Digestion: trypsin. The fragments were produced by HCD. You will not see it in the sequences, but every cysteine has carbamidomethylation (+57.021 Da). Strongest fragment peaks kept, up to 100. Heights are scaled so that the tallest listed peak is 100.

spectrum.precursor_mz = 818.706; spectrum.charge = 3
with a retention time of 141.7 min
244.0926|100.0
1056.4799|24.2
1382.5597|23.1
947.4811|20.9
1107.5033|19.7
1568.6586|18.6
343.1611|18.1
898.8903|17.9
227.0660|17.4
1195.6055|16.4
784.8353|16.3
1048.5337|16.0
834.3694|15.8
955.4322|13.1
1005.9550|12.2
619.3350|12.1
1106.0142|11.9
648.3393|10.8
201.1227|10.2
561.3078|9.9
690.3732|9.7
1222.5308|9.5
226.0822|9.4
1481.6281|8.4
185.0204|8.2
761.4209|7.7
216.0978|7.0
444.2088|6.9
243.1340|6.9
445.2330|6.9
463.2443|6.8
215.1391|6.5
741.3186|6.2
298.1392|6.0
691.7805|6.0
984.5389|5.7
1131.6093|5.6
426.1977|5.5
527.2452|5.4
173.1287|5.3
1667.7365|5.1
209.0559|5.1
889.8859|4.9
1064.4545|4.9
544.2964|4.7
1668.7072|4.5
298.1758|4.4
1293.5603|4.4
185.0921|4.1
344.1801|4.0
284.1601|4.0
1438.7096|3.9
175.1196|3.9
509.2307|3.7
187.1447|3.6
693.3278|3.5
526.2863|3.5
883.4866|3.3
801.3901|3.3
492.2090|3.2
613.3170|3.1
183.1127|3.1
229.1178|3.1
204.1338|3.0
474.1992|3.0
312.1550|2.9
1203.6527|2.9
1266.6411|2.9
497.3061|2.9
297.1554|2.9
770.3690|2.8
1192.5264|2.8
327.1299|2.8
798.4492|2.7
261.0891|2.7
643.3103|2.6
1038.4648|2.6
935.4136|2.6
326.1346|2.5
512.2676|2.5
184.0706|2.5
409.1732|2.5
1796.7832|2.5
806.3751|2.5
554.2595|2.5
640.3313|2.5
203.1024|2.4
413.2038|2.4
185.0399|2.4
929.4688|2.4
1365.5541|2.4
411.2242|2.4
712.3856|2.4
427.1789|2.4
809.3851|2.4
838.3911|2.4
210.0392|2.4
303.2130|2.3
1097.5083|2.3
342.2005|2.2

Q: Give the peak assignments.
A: 244.09 = b2 | 1056.48 = y19^2+ | 1382.56 = y12 | 947.48 = y9 | 1107.50 = y10 | 1568.66 = y14 | 343.16 = b3 | 898.89 = y16^2+ | 227.07 = b2-NH3 | 784.84 = y14^2+ | 834.37 = y15^2+ | 955.43 = y17^2+ | 1005.96 = y18^2+ | 619.34 = y5 | 1106.01 = y20^2+ | 201.12 = internal-VT | 690.37 = y6 | 1222.53 = y11 | 226.08 = b2-H2O | 1481.63 = y13 | 216.10 = a2 | 444.21 = b4 | 243.13 = internal-LE | 445.23 = y3-H2O | 463.24 = y3 | 215.14 = internal-TL | 741.32 = y13^2+ | 691.78 = y12^2+ | 426.20 = b4-H2O | 527.25 = b5-H2O | 173.13 = internal-VT-CO | 1667.74 = y15 | 889.89 = y16-H2O^2+ | 185.09 = internal-TT-H2O | 344.18 = internal-TLE | 187.14 = internal-TL-CO | 183.11 = internal-VT-H2O | 229.12 = internal-EV | 326.13 = b3-NH3 | 1796.78 = y16 | 554.26 = y10^2+ | 640.33 = b6-H2O | 203.10 = internal-TT | 929.47 = y9-H2O | 427.18 = b4-NH3 | 303.21 = y2 | 1097.51 = y20-NH3^2+ | 342.20 = internal-LEV

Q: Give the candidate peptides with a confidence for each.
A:
1. DQVTTLEVSVCDCEGAAGVCRK: 0.99

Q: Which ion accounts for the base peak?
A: The ion b2 accounts for m/z 244.0926: the first 2 residues (DQ), charge 1+.

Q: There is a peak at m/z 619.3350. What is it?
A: The ion y5 gives the peak at m/z 619.3350; it corresponds to the last 5 residues (GVCRK), charge 1+.

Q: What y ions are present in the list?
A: y2, y3, y5, y6, y9, y10, y11, y12, y13, y14, y15, y16, y17, y18, y19 and y20.